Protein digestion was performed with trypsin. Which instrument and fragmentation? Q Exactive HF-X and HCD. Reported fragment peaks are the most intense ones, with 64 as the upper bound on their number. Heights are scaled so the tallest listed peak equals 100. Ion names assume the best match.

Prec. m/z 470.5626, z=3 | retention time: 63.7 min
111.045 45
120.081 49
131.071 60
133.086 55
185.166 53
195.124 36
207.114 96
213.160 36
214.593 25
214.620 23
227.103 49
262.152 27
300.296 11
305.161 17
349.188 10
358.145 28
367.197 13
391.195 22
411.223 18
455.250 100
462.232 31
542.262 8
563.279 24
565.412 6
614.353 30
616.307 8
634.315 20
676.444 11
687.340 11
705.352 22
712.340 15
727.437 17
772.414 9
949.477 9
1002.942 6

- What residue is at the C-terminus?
  Arginine, i.e. R.

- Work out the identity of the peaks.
  262.152 y2
391.195 y3
462.232 y4
563.279 y5
634.315 y6
705.352 y7
949.477 y9
616.307 y6-H2O
687.340 y7-H2O
207.114 a2
358.145 int. PEM
542.262 int. PEMLA
120.081 immonium F

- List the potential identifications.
  SFPEMLAATAESR (99%)

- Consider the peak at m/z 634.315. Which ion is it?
  Identity of m/z 634.315: y6 - the last 6 residues (ATAESR), charge 1+.

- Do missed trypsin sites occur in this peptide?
  None.